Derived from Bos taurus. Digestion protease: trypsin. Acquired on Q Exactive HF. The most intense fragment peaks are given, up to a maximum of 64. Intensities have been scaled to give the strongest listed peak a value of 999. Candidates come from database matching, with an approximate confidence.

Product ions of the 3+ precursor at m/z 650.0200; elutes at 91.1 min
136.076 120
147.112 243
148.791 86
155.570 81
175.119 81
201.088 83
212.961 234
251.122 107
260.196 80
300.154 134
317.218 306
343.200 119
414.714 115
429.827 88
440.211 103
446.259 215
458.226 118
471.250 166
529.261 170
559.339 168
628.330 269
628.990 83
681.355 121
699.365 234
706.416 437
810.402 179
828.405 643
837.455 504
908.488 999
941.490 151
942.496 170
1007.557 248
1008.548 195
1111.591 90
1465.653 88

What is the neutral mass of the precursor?
Mass (neutral) 1947.038 Da, computed as (m/z − 1.00728) × 3.

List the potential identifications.
SPSSVAVAELVAMFLEGLK - very high

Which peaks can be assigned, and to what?
m/z 147.112: y(1)
m/z 201.088: internal-AE
m/z 260.196: y(2)
m/z 300.154: internal-VAE
m/z 317.218: y(3)
m/z 440.211: b(5)-H2O
m/z 446.259: y(4)
m/z 458.226: b(5)
m/z 529.261: b(6)
m/z 559.339: y(5)
m/z 628.330: b(7)
m/z 681.355: b(8)-H2O
m/z 699.365: b(8)
m/z 706.416: y(6)
m/z 810.402: b(9)-H2O
m/z 828.405: b(9)
m/z 837.455: y(7)
m/z 908.488: y(8)
m/z 941.490: b(10)
m/z 942.496: b(10) 13C
m/z 1007.557: y(9)
m/z 1111.591: b(12)